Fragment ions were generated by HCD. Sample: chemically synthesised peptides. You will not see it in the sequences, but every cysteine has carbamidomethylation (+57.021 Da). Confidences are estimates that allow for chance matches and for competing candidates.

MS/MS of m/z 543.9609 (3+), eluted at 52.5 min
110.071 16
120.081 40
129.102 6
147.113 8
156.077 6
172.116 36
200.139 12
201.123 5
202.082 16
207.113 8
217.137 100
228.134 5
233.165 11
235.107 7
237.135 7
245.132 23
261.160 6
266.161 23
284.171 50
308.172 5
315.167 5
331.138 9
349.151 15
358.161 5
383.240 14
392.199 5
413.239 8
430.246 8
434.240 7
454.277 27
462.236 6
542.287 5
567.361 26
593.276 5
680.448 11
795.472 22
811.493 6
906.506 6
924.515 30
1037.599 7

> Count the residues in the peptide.
Residue count: 14.

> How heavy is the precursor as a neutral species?
Neutral mass: 1628.861 Da; formula: (m/z − 1.00728) × 3.

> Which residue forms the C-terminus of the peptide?
Lysine (K).

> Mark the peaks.
ion	m/z
y1 +K	147.113
y2 +H	284.171
y3 +V	383.240
y4 +A	454.277
y5 +L	567.361
y6 +I	680.448
y7 +D	795.472
y8 +E	924.515
y9 +I	1037.599
b2 +ML	245.132
b3 +F	392.199
b5 +SN	593.276
y1-H2O	129.102
y2-H2O	266.161
y8-H2O	906.506
a2	217.137
int. NI-CO	200.139
int. SN	202.082
int. FS-CO	207.113
int. NI	228.134
int. LF-CO	233.165
int. FS	235.107
int. VH	237.135
int. LF	261.160
int. AVH	308.172
int. SNI	315.167
int. FSN-H2O	331.138
int. FSN	349.151
int. IED	358.161
int. DILA	413.239
int. LFSN	462.236
immonium H	110.071
immonium F	120.081

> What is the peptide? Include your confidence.
1. MLFSNIEDILAVHK - 0.99

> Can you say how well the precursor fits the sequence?
The theoretical m/z is 543.9605, which gives an error of +0.8 ppm.

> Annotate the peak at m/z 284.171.
The peak at m/z 284.171 is the ion y2, which here means the last 2 residues (HK), charge 1+.

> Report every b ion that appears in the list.
b2, b3 and b5.

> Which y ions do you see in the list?
y1, y2, y3, y4, y5, y6, y7, y8 and y9.